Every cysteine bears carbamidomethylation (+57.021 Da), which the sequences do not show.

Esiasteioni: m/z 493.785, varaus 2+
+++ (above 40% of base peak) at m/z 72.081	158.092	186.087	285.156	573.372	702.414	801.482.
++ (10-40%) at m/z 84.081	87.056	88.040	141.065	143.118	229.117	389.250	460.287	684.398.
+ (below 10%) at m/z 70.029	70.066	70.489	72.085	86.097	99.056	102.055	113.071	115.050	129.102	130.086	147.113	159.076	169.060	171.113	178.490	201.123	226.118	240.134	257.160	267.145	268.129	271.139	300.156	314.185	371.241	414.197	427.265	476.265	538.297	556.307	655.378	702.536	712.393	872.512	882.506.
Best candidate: NAVELAK(+114.04)K
Reliability: 0.99
Also possible: nothing close
Mods: a diglycine remnant of ubiquitin on K7 | Calculated monoisotopic mass: 985.5556 Da | Intensity explained: 86% | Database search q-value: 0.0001 | Protein match: Importin-8 (Ipo8, Q7TMY7) | Protein's organism: Mus musculus
Marked peaks: 72.081: Imm-V; 84.081: Imm-K-NH3; 86.097: Imm-L/I; 87.056: a1; 102.055: Imm-E; 129.102: y1-H2O; 130.086: y1-NH3; 143.118: AV-CO internal; 147.113: y1; 158.092: a2; 169.060: b2-NH3; 171.113: AV internal; 186.087: b2; 201.123: VE-CO internal; 229.117: VE internal; 257.160: a3; 267.145: b3-H2O; 268.129: b3-NH3; 285.156: b3; 300.156: AVE internal; 314.185: AK(+114.04) internal; 371.241: y2-H2O; 389.250: y2; 414.197: b4; 427.265: LAK(+114.04) internal; 460.287: y3; 556.307: ELAK(+114.04) internal; 573.372: y4; 684.398: y5-H2O; 702.414: y5; 801.482: y6; 872.512: y7

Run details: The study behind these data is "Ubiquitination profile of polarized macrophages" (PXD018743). Derived from Mus musculus. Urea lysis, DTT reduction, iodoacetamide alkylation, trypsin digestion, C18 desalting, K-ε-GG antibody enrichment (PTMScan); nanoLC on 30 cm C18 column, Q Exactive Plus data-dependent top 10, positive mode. Sample details: material: macrophages; treatment: lipopolysaccharide; extract: K-ε-GG ubiquitin remnant peptide enrichment. Digest: trypsin. The method of fragmentation was HCD.